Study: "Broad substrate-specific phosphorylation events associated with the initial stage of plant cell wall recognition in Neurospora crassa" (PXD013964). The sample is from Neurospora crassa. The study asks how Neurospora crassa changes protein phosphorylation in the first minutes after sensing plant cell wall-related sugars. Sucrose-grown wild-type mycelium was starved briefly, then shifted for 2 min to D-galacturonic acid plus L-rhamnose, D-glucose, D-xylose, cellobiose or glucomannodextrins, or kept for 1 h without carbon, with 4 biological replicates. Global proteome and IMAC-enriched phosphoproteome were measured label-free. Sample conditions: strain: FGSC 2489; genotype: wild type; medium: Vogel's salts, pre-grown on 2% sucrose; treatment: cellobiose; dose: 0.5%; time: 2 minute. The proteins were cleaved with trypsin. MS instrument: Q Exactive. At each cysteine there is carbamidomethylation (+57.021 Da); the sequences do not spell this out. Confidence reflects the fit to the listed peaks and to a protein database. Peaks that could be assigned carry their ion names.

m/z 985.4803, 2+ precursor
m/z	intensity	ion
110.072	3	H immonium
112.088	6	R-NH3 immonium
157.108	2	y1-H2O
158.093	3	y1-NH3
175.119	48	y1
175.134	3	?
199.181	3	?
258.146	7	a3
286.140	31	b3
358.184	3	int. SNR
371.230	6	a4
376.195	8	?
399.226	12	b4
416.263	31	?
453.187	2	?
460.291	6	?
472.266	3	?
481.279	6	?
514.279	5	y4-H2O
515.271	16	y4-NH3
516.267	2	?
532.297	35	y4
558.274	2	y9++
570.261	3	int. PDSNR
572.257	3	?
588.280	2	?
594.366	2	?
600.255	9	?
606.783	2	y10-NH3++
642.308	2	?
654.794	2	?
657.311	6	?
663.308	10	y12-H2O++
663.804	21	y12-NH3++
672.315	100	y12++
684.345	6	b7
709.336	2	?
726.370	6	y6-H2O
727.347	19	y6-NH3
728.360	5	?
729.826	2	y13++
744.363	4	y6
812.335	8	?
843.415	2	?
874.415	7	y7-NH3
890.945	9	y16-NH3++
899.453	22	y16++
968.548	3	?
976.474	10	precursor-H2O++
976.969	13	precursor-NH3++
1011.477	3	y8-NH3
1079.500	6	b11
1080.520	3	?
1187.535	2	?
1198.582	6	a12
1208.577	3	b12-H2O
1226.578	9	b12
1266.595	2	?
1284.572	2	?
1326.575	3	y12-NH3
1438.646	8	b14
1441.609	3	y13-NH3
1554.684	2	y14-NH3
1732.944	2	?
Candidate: GDIIIDGGNSHFPDSNRR (firm)
Chemical formula: C82H128N28O29 | Calculated monoisotopic mass: 1968.9402 Da | Mass error: +3.0 ppm | Cleavages seen: 11 of 17 | From protein: 6-phosphogluconate dehydrogenase, decarboxylating (ppm-2, Q7SFZ4) | Organism: Neurospora crassa | Observed mass: 1968.946 Da | Residues the ladder does not order: G1-D2, G8-N9, S10-H11, P13-D14, S15-R17